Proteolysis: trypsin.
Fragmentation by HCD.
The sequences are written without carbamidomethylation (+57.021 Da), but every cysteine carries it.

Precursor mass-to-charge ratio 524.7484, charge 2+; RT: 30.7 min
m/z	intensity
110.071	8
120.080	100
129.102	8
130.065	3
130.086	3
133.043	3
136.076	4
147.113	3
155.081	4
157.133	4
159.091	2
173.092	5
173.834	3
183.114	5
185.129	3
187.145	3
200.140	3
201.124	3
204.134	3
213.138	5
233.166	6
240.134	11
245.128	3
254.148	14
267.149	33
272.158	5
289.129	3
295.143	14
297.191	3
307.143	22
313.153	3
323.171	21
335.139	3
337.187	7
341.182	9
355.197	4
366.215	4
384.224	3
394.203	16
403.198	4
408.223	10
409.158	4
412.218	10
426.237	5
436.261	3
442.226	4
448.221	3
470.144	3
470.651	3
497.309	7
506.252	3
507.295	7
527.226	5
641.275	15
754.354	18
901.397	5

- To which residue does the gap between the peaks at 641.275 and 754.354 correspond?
  The gap amounts to 113.079; the matching residue is leucine or isoleucine (L/I) at residue mass 113.084.

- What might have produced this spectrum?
  FFLNGYCK
Match probability: 0.99

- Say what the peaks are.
  120.080	imm F
267.149	a2
307.143	y2
754.354	y6
641.275	y5
295.143	b2
408.223	b3
129.102	y1-H2O
527.226	y4
136.076	imm Y
147.113	y1
448.221	internal-LNGY
133.043	imm C(cam)
335.139	internal-NGY
289.129	y2-H2O
130.086	y1-NH3

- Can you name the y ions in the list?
  y1, y2, y4, y5 and y6.

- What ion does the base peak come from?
  m/z 120.080 is imm F: the immonium ion of phenylalanine.

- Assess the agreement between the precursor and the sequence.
  The expected m/z is 524.7497, making the error -2.4 ppm.